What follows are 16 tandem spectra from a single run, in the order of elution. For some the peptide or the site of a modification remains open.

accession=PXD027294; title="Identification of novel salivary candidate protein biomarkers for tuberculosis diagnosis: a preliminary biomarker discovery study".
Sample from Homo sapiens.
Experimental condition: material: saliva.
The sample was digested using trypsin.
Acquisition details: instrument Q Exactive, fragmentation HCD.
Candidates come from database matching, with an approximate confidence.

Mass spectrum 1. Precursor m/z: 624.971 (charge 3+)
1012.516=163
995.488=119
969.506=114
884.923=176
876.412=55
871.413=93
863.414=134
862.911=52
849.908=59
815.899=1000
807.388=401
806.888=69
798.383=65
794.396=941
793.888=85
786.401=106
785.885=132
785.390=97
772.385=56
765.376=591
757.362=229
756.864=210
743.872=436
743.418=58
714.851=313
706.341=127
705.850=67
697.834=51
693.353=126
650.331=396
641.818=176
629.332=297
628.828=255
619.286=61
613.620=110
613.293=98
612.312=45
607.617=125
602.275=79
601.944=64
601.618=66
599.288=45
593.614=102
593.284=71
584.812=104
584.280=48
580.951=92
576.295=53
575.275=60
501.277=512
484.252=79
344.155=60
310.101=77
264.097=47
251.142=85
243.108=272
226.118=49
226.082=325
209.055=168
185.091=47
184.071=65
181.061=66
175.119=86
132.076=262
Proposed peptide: NQTTEMRPER[+0.9840]QPQTR, moderate, 80%; or NQTTEMRPERQ[+0.9840]PQTR, very weak, 5%
Fragment ions for the leading candidate: {"175.119": "y1", "226.082": "b2-17", "226.118": "int. QP", "243.108": "b2", "251.142": "y4^2", "344.155": "b3", "484.252": "y4-17", "501.277": "y4", "576.295": "y9-17^2", "584.812": "y9^2", "612.312": "y5-17", "629.332": "y5", "641.818": "y10-17^2", "650.331": "y10^2", "705.850": "y11-18^2", "706.341": "y11-17^2", "714.851": "y11^2", "756.864": "y12-17^2", "757.362": "y12-17^2 isotope", "765.376": "y12^2", "806.888": "y13-18^2", "807.388": "y13-17^2", "815.899": "y13^2", "871.413": "y14-17^2", "995.488": "y8-17", "1012.516": "y8"}

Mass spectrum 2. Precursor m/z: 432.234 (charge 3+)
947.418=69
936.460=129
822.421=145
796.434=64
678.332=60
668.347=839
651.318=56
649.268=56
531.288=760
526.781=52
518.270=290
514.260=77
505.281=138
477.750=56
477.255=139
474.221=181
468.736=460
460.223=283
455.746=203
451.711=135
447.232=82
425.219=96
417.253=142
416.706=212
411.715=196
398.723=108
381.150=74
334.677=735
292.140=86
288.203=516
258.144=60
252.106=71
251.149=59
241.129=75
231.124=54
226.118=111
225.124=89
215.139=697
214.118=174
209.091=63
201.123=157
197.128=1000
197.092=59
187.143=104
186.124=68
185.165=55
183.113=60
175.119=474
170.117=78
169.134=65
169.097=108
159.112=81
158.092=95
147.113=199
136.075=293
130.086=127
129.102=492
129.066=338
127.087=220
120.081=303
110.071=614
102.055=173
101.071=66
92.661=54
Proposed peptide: no confident match

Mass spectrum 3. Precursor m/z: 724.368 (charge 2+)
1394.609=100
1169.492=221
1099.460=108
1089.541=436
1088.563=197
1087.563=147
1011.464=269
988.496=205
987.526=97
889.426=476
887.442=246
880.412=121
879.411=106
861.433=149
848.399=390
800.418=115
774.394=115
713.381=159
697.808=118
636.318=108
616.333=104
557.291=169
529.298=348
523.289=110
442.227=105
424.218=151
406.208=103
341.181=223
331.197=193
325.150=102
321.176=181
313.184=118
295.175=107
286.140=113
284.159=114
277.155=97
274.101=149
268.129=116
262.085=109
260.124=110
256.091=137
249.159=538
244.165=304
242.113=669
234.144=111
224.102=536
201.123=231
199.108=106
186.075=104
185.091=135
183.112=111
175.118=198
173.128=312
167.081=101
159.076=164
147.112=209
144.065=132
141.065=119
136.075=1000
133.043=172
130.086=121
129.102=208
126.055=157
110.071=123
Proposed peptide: unassigned

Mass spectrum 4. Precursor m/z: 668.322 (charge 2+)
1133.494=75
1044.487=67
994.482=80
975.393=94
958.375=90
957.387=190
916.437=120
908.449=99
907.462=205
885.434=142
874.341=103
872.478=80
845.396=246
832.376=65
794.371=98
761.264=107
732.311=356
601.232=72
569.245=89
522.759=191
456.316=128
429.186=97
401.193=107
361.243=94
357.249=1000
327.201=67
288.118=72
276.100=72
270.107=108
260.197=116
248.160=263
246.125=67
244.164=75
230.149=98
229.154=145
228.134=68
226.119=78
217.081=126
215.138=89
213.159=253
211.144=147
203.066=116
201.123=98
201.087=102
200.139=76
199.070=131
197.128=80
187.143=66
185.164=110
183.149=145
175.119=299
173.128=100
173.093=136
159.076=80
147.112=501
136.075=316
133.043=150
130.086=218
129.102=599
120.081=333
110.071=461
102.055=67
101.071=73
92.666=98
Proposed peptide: SGFHGDC[+57.0215]LTLTK, very strong, 99%
Fragment ions: {"110.071": "imm(H)", "120.081": "imm(F)", "129.102": "y1-18", "130.086": "y1-17", "133.043": "imm(C(cam))", "147.112": "y1", "230.149": "y2-18", "248.160": "y2", "361.243": "y3", "401.193": "a4", "429.186": "b4", "522.759": "y9^2", "601.232": "b6", "761.264": "b7", "874.341": "b8", "957.387": "b9-18", "975.393": "b9"}

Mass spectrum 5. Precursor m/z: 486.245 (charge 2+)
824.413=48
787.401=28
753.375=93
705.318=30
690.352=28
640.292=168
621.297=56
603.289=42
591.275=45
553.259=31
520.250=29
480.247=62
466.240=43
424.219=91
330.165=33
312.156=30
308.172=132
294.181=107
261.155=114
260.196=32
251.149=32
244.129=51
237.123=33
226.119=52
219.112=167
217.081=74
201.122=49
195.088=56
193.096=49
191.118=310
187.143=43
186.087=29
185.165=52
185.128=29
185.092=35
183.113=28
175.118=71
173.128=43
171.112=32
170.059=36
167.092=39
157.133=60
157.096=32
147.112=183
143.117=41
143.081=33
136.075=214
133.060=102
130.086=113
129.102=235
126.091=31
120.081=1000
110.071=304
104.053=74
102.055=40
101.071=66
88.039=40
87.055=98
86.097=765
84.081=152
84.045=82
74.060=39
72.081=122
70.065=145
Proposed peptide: FAISEYNK, very strong, 99%
Fragment ions: {"84.045": "imm(E-18)", "84.081": "imm(K-17)", "86.097": "imm(L/I)", "87.055": "imm(N)", "102.055": "imm(E)", "120.081": "imm(F)", "129.102": "y1-18", "130.086": "y1-17", "136.075": "imm(Y)", "147.112": "y1", "157.133": "int. AI-28", "173.128": "int. IS-28", "183.113": "int. IS-18", "185.128": "int. AI", "191.118": "a2", "201.122": "int. IS", "217.081": "int. SE", "219.112": "b2", "244.129": "y2-17", "261.155": "y2", "312.156": "int. ISE-18", "330.165": "int. ISE", "424.219": "y3", "553.259": "y4", "640.292": "y5", "753.375": "y6", "824.413": "y7"}

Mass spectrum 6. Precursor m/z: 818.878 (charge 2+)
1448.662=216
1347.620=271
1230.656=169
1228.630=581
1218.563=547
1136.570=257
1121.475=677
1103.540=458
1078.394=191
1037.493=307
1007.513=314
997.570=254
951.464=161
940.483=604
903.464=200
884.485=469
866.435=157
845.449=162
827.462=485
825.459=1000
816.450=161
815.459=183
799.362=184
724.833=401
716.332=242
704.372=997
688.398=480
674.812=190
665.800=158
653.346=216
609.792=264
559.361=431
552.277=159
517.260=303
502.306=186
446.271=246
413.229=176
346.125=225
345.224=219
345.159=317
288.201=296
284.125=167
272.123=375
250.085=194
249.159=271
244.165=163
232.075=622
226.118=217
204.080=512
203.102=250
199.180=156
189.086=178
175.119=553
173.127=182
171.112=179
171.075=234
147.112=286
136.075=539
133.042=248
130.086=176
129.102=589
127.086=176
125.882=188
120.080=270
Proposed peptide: STTEDYDHEITGLR, very strong, 99%
Fragment ions: {"136.075": "imm(Y)", "171.075": "b2-18", "171.112": "int. GL", "175.119": "y1", "189.086": "b2", "203.102": "int. TT", "272.123": "b3-18", "288.201": "y2", "345.224": "y3", "346.125": "int. TED", "413.229": "y7^2", "446.271": "y4", "552.277": "y9^2", "559.361": "y5", "609.792": "y10^2", "665.800": "y11-17^2", "688.398": "y6", "716.332": "y12-17^2", "724.833": "y12^2", "825.459": "y7", "940.483": "y8", "1078.394": "b9", "1103.540": "y9", "1218.563": "y10", "1347.620": "y11", "1448.662": "y12"}

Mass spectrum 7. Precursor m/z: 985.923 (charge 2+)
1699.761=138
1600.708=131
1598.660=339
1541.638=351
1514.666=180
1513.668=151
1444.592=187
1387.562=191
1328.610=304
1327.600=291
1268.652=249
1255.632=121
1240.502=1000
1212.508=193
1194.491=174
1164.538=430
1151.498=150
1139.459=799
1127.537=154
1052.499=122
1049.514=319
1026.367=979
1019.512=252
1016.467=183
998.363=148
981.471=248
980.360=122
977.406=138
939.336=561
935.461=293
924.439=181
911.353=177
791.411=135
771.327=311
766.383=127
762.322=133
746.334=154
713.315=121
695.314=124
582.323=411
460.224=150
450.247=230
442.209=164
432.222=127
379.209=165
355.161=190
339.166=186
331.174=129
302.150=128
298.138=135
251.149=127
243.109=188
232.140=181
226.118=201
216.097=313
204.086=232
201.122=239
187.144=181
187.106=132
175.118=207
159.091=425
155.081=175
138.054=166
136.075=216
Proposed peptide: DGVTGPGFTLSGSC[+57.0215]C[+57.0215]QGS[+27.9949]R, weak, 45%; or DGVTGPGFTLSGS[+27.9949]C[+57.0215]C[+57.0215]QGSR, very weak, 35%
Fragment ions for the leading candidate: {"175.118": "y1", "302.150": "int. PGF", "355.161": "b4-18", "713.315": "b8-18", "762.322": "y14-18^2", "771.327": "y14^2", "939.336": "y8", "977.406": "precursor-17^2", "1026.367": "y9", "1139.459": "y10", "1240.502": "y11", "1387.562": "y12", "1444.592": "y13", "1541.638": "y14", "1598.660": "y15"}

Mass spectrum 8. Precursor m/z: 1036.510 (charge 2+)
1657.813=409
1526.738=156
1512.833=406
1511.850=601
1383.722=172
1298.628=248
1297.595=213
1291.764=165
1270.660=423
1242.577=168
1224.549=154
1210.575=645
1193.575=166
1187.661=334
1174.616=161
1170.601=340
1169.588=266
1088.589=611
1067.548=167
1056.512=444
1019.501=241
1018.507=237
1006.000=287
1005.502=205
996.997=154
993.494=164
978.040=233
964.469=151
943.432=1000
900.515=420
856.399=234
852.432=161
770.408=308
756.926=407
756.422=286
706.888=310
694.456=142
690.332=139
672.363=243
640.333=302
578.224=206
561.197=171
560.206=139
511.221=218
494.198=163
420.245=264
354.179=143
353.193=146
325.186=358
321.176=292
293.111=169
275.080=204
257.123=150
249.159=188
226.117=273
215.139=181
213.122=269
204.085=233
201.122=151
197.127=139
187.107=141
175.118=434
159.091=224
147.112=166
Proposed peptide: QGARGGC[+57.0215]ITLISSEGYVSSK as its M+2 isotope, weak, 45%; or Q[+0.9840]GARGGC[+57.0215]ITLISSEGYVSSK as its M+1 isotope, weak, 45%
Fragment ions for the leading candidate: {"147.112": "y1", "257.123": "b3", "275.080": "int. GGC[+57.0215]", "321.176": "y3", "420.245": "y4", "640.333": "y6", "856.399": "y8", "943.432": "y9", "1056.512": "y10", "1169.588": "y11", "1170.601": "y11 isotope", "1270.660": "y12", "1383.722": "y13", "1526.738": "y14-17", "1657.813": "y16"}

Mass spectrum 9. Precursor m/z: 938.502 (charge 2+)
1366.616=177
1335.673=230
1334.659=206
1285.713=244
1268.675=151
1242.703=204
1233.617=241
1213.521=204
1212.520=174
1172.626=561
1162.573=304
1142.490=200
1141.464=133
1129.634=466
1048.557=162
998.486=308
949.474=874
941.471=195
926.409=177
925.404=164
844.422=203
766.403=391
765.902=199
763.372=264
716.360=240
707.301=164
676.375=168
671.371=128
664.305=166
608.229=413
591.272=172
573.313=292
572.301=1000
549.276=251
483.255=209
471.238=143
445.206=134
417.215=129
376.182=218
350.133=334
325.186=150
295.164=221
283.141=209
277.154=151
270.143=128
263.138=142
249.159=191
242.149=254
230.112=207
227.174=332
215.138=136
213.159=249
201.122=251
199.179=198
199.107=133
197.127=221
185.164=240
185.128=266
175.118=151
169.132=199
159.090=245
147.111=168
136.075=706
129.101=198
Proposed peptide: EGYLQIGANTQAAQK[+43.0058]LK, very weak, 25%; or EGYLQIGANTQAAQKLK[+43.0058], very weak, 5%
Fragment ions for the leading candidate: {"129.101": "y1-18", "136.075": "imm(Y)", "147.111": "y1", "350.133": "b3", "445.206": "b4-18", "591.272": "b5", "1172.626": "y11", "1268.675": "y12-17", "1285.713": "y12"}

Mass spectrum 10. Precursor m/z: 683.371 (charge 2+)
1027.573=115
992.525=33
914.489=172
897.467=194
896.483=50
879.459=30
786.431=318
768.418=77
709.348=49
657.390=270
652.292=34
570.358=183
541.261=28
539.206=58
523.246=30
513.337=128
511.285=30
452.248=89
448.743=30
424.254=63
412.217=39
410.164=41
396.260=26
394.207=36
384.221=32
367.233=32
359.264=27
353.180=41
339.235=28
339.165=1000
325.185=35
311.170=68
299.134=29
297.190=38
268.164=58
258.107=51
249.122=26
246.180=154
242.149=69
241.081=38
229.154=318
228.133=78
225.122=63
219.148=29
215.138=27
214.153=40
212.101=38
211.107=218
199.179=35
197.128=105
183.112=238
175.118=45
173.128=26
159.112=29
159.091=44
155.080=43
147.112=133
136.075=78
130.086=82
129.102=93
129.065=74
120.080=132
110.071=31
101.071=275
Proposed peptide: IGGPAPSPSVLNVTG, weak, 50%
Fragment ions: {"228.133": "b3", "297.190": "a4", "325.185": "b4", "768.418": "y8-18", "786.431": "y8"}

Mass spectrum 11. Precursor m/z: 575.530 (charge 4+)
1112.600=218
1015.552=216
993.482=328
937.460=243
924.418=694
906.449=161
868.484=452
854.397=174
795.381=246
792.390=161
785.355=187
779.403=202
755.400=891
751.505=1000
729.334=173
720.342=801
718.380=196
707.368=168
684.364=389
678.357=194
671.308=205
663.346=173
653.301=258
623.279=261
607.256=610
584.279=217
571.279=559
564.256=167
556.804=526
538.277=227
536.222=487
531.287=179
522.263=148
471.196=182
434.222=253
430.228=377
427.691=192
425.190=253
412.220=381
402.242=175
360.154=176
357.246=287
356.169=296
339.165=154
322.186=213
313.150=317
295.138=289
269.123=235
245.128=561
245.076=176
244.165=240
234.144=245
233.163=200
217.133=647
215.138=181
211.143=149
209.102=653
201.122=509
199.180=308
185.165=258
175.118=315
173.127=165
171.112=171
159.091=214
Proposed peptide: AHFS[+27.9949]ISNSAEDPFIAIHAESK, moderate, 70%; or AHFSIS[+27.9949]NSAEDPFIAIHAESK, very weak, 20%
Fragment ions for the leading candidate: {"209.102": "b2", "234.144": "y2", "322.186": "int. AIH", "356.169": "b3", "360.154": "int. DPF", "427.691": "b8-18^2", "434.222": "y4", "471.196": "b4", "556.804": "y10^2", "571.279": "y5", "584.279": "b5", "653.301": "b6-18", "671.308": "b6", "684.364": "y6", "755.400": "y7", "785.355": "b7", "868.484": "y8", "1015.552": "y9", "1112.600": "y10"}

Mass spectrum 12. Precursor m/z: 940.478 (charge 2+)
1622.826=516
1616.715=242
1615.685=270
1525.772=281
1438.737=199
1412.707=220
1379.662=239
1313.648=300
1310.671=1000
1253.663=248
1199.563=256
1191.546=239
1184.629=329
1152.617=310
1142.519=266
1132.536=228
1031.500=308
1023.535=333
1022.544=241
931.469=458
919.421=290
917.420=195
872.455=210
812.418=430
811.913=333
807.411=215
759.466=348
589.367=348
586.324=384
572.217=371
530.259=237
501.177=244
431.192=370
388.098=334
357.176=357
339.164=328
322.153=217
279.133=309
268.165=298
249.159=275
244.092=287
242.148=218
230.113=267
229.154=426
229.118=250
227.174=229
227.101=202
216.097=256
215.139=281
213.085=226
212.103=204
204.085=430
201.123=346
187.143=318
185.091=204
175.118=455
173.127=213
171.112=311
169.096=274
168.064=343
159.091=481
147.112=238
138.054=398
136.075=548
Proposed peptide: QEPSQGTT[+27.9949]TYAVTSILR, weak, 45%; or QEPSQGTTT[+27.9949]YAVTSILR, weak, 45%
Fragment ions for the leading candidate: {"136.075": "imm(Y)", "175.118": "y1", "230.113": "a2", "589.367": "y5", "759.466": "y7", "811.913": "y15^2", "812.418": "y15^2 isotope", "1152.617": "y10", "1253.663": "y11", "1438.737": "y13", "1525.772": "y14", "1622.826": "y15"}

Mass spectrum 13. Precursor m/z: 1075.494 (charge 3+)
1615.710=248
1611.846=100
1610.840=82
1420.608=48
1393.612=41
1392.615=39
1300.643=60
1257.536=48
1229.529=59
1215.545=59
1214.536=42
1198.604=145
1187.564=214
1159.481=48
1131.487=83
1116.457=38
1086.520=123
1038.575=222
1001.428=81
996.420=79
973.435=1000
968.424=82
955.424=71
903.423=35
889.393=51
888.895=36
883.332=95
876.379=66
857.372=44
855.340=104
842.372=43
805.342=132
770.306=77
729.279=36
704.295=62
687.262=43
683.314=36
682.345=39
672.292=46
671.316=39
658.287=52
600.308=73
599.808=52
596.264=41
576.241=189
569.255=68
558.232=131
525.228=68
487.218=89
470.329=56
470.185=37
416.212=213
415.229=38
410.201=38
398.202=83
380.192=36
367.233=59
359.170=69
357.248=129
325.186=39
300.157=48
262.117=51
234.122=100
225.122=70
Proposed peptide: unassigned

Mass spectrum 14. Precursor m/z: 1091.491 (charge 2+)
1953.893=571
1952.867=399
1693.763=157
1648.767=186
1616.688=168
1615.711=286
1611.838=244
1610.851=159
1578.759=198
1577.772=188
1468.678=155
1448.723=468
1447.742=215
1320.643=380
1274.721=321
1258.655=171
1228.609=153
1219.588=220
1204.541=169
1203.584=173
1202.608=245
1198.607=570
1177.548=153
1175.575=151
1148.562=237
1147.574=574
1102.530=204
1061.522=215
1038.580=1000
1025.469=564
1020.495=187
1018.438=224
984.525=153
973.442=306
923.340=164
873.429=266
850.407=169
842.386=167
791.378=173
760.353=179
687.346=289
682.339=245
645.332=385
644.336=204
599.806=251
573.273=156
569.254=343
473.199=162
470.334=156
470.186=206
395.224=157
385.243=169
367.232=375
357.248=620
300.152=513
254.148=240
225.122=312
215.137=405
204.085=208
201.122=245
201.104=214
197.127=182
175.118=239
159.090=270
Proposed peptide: MPPYDEQTQAFIDAAQEAR as its M+1 isotope, weak, 60%; or MPPYDEQ[+0.9840]TQAFIDAAQEAR, very weak, 15%
Fragment ions for the leading candidate: {"175.118": "y1", "201.104": "a2", "300.152": "int. IDA", "473.199": "int. PPYD", "645.332": "y6", "760.353": "y7", "873.429": "y8", "1020.495": "y9", "1025.469": "y18^2", "1219.588": "y11", "1320.643": "y12", "1448.723": "y13", "1577.772": "y14", "1952.867": "y17"}

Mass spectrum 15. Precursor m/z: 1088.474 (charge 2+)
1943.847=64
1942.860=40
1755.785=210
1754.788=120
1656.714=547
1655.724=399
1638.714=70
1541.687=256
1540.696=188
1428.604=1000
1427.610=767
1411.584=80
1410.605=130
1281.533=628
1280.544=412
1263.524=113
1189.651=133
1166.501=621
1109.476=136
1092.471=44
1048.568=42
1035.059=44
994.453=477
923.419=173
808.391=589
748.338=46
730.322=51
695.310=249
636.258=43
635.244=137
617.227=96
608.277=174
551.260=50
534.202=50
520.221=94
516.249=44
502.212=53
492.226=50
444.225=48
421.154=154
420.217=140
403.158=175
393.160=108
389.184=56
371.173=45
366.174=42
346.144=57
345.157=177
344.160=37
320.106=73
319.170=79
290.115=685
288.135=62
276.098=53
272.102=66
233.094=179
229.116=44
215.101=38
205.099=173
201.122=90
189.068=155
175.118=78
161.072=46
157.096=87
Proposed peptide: TMGMVDIFNGDADLSGMTGSR as its M+1 isotope, weak, 50%; or TMGMVDIFN[+0.9840]GDADLSGMTGSR, very weak, 35%
Fragment ions for the leading candidate: {"161.072": "int. MG-28", "175.118": "y1", "189.068": "int. MG", "201.122": "int. LS", "205.099": "a2", "215.101": "int. VD", "229.116": "int. DI", "233.094": "b2", "272.102": "b3-18", "276.098": "int. SGM", "288.135": "int. GMV", "290.115": "b3", "319.170": "y3", "320.106": "int. MGM", "389.184": "int. LSGM", "393.160": "a4", "403.158": "int. GMVD", "420.217": "y4", "421.154": "b4", "492.226": "a5", "502.212": "b5-18", "520.221": "b5", "551.260": "y5", "608.277": "y6", "635.244": "b6", "695.310": "y7", "730.322": "b7-18", "748.338": "b7", "808.391": "y8", "923.419": "y9", "994.453": "y10", "1109.476": "y11", "1166.501": "y12", "1263.524": "y13-17", "1280.544": "y13", "1427.610": "y14", "1428.604": "y14 isotope", "1540.696": "y15", "1541.687": "y15 isotope", "1655.724": "y16", "1656.714": "y16 isotope", "1754.788": "y17", "1755.785": "y17 isotope", "1942.860": "y19", "1943.847": "y19 isotope"}

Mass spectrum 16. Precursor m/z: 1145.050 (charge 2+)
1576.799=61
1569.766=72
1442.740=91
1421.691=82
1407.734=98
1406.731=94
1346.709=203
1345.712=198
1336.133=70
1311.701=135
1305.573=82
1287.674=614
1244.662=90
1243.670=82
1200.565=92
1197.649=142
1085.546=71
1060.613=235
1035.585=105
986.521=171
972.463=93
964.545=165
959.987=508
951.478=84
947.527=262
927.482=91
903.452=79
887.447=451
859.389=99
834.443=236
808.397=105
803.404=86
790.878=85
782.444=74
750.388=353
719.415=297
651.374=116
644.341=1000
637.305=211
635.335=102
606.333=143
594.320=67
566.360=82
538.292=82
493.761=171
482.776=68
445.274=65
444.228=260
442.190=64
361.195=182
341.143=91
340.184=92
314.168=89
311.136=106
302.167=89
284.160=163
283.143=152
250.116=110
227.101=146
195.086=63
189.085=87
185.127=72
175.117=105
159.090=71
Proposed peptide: NYPENTYYSNFISHLANIK as its M+1 isotope, very weak, 20%; or NYPENTYYSN[+0.9840]FISHLANIK, very weak, 15%; or NYPEN[+0.9840]TYYSNFISHLANIK, very weak, 10%; or N[+0.9840]YPENTYYSNFISHLANIK, very weak, 10%
Fragment ions for the leading candidate: {"250.116": "a2", "445.274": "y4", "782.444": "y7", "1243.670": "y11", "1406.731": "y12", "1407.734": "y12 isotope"}